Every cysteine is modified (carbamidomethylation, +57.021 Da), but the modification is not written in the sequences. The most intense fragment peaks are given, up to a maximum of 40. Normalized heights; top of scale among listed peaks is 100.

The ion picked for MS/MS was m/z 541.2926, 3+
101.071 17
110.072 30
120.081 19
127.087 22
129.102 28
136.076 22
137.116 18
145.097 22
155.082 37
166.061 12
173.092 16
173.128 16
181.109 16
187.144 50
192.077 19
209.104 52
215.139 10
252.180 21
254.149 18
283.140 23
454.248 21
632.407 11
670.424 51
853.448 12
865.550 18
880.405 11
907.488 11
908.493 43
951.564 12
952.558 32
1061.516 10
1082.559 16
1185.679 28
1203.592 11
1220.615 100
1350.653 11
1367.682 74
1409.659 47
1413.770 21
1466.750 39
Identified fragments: 252.180 -> y2 +PK[Label:13C(6)15N(2)], 632.407 -> y5 +PFK[Label:13C(6)15N(2)], 951.564 -> y8 +YGV, 1185.679 -> y10 +PH, 1413.770 -> y12 +PM, 209.104 -> b2 +AH, 137.116 -> y1-H2O, 181.109 -> a2, 254.149 -> int. GVP, 110.072 -> H immonium, 120.081 -> F immonium, 136.076 -> Y immonium
Candidates, best first: {"AHPMPHYGVPFK[Label:13C(6)15N(2)]PK[Label:13C(6)15N(2)]": "75%", "none of these": "25%"}

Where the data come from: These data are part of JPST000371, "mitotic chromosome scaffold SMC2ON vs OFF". The analysed material came from Gallus gallus. Recorded for this sample: material: mitotic chromosome scaffold; silac mix: SMC2 on versus SMC2 off. Enzyme used for proteolysis: trypsin. MS used: LTQ Orbitrap Velos.